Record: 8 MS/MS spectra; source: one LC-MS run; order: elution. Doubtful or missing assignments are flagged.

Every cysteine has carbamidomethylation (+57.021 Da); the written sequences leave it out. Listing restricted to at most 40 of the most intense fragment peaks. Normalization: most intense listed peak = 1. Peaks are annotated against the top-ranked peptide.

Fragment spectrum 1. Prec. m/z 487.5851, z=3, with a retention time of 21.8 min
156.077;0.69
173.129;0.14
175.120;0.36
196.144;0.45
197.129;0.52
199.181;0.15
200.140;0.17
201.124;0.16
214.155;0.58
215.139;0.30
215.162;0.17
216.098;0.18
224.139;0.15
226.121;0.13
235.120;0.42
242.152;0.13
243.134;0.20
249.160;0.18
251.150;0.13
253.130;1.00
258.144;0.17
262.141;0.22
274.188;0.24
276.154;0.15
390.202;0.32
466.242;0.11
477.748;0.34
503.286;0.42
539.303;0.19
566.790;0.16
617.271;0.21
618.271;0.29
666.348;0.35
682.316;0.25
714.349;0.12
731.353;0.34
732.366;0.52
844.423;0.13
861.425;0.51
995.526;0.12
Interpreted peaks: 276.154: y2 +EK; 390.202: y3 +N; 503.286: y4 +I; 666.348: y5 +Y; 566.790: y9(2+); 216.098: b2 +TN; 466.242: b4 +IH; 682.316: b6 +ES; 258.144: y2-18
Suggested sequence: TNIHESLYINEK
How sure: firm
Bond coverage: 8 of 11

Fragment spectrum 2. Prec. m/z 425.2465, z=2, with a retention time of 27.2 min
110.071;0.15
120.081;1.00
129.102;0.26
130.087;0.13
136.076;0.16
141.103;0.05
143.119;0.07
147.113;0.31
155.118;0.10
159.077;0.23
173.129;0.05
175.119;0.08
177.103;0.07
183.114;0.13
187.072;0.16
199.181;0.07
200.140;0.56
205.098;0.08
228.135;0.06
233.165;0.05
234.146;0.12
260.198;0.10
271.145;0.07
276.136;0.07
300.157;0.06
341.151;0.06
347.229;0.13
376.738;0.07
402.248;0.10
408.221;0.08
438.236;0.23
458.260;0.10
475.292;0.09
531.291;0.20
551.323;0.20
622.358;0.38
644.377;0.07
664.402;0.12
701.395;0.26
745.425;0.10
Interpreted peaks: 147.113: y1 +K; 260.198: y2 +I; 347.229: y3 +S; 475.292: y4 +Q; 622.358: y5 +F; 228.135: b2 +NL; 129.102: y1-18; 130.087: y1-17; 458.260: y4-17; 200.140: a2; 276.136: int FQ; 120.081: immonium F
Suggested sequence: NLFQSIK
How sure: good
Bond coverage: 5 of 6
Probable co-eluting peptide: DALIGFSK, 2+, precursor 425.74. Ions: 187.072: b2; 234.146: y2; 300.157: b3; 438.236: y4; 551.323: y5; 664.402: y6

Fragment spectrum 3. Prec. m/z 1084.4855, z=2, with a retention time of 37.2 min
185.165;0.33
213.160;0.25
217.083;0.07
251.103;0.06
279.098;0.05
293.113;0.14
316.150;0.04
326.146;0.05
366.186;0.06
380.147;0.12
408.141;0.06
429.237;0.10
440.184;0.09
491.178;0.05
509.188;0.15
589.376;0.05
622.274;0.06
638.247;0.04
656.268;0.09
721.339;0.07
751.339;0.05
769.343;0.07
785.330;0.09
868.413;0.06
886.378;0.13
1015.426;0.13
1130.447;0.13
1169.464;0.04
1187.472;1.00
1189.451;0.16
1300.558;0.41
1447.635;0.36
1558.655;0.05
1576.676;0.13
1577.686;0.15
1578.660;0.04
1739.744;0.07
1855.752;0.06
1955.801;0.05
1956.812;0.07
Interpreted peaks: -
Suggested sequence: not identified

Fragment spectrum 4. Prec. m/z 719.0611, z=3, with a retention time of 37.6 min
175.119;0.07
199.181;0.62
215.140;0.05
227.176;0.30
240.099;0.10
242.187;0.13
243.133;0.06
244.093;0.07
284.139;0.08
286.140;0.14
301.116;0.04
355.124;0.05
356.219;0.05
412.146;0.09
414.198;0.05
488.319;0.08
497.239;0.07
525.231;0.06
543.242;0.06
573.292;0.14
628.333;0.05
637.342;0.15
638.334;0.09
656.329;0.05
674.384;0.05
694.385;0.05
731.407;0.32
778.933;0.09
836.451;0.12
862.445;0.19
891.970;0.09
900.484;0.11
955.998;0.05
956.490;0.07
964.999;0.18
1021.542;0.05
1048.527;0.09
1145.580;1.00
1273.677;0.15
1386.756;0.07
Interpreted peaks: -
Suggested sequence: none found

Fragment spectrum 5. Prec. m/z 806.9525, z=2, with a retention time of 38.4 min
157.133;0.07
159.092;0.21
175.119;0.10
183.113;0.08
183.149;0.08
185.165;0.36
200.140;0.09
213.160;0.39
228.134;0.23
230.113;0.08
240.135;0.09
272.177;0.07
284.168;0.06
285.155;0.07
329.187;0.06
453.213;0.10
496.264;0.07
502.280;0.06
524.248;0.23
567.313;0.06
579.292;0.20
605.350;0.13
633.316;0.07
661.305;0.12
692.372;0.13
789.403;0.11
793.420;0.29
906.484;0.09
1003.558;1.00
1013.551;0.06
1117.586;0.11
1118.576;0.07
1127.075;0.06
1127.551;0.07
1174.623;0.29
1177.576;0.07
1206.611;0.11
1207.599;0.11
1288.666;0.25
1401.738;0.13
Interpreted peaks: 567.313: y5; 1013.551: y9; 329.187: b4; 240.135: b3-18
Suggested sequence: VSAATGIIYGLSLGYK
How sure: tentative

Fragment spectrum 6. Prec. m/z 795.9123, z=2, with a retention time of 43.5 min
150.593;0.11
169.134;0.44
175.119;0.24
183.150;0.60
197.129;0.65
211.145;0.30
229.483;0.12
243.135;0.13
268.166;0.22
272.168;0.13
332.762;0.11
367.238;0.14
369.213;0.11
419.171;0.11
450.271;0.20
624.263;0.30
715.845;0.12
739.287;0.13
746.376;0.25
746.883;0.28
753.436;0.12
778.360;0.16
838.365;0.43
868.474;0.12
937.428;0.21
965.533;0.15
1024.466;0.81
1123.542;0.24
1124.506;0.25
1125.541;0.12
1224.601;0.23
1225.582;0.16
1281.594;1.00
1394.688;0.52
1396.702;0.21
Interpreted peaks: -
Suggested sequence: no peptide assigned

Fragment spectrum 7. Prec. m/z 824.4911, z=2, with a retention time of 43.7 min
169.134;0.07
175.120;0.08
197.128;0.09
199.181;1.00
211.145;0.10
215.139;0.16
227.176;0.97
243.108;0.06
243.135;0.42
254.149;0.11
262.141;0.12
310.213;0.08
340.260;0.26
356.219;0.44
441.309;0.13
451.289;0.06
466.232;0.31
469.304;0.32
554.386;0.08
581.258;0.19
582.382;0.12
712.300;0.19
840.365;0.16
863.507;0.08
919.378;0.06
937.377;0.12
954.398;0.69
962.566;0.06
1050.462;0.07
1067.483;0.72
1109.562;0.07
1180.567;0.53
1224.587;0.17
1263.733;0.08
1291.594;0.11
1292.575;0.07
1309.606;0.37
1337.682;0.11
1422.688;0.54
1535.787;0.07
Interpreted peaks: -
Suggested sequence: no peptide assigned

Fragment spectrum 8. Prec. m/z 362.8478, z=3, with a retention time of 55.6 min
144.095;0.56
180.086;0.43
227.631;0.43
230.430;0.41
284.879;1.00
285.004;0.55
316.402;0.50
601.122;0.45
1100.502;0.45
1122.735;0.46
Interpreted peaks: -
Suggested sequence: no reliable match

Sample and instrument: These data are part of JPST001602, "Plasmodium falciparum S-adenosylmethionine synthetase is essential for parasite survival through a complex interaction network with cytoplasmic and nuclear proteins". The study characterises S-adenosylmethionine synthetase (PfSAMS) of Plasmodium falciparum with a conditional knockdown and proximity-dependent biotin identification (BioID). Parasite lines expressing PfSAMS fused to GFP-BirA were biotin-labelled, and biotinylated proteins from schizonts or gametocytes were enriched on streptavidin and compared with controls to define the PfSAMS interaction network. Experimental condition: organism: Plasmodium falciparum; strain: NF54; extract: streptavidin pull-down of biotinylated proteins; method: nanoLC-MS/MS Orbitrap Exploris 480 DDA positive mode. Protease for the digest: trypsin. Ion dissociation was performed by HCD.